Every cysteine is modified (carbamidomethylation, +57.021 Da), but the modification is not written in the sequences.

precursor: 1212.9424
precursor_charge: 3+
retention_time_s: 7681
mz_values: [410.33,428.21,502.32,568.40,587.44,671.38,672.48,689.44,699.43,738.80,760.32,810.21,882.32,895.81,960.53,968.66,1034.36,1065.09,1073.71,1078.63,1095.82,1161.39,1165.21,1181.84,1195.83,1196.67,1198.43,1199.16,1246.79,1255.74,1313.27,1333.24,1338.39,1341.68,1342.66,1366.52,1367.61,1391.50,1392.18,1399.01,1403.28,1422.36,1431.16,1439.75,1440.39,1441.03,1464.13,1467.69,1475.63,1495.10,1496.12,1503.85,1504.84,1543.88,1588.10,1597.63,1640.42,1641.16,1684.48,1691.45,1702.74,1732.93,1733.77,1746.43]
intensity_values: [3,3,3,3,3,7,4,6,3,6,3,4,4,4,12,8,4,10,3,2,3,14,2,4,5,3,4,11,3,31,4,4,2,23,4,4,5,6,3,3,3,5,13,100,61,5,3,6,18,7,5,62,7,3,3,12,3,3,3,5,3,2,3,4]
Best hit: [Carbamyl]-LTTSWGAPVGDNQNSMTAGSRGPTLIQDVHLLEK, very weak, 35%
Measured neutral mass: 3635.805 Da
Annotated peaks:
428.21 → b4-H2O
502.32 → y4
671.38 → b6-H2O
672.48 → b6-H2O M+1
760.32 → b7
1161.39 → y33³⁺
1165.21 → b23²⁺
1431.16 → y27-NH3²⁺
1467.69 → b14-NH3
1702.74 → b16

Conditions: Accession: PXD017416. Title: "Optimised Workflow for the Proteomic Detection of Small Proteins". The sample was sourced from Bacillus subtilis subsp. subtilis str. 168. Recorded for this sample: strain: 168 trp+; material: cells; extract: Lys-C digest; method: LTQ Orbitrap Elite, CID. Dissociation method: CID. Fragment masses are of low resolution, good to about 0.5 m/z.